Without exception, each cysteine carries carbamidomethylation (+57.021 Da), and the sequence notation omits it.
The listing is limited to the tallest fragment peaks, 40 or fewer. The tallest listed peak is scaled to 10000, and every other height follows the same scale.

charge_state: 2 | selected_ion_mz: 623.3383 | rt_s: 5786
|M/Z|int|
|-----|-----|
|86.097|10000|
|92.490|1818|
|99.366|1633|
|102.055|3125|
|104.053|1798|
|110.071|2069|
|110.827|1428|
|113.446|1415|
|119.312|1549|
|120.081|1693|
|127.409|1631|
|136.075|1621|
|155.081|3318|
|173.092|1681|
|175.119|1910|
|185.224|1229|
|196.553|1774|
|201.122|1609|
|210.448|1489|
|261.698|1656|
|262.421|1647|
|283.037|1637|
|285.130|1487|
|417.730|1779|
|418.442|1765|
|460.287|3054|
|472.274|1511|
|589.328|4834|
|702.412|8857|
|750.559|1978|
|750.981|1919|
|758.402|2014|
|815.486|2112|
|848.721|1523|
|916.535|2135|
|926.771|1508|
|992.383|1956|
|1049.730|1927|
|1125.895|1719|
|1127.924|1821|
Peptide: EAETLLETIAR (prob. 99%)
Modifications: none | Elemental formula: C53H92N14O20 | Monoisotopic mass: 1244.6612 Da | Mass error: +0.7 ppm | Explained intensity: 41% | Bonds covered: 6 of 10 | Protein match: Solute carrier family 22 member 16 (slc22a16, A0A671X3F6) | Precursor neutral mass: 1244.662 Da | Order not fixed by the main ion series: E1-E3, T8-A10
Identified fragments: 175.119 is y1, 460.287 is y4, 589.328 is y5, 702.412 is y6, 815.486 is y7, 916.535 is y8, 102.055 is a1, 173.092 is a2, 86.097 is imm(L/I)

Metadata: This sample is of Sparus aurata origin. Sample conditions: material: liver; trial: net handling; time: 45 days. Enzyme: trypsin. Spectra from Q Exactive.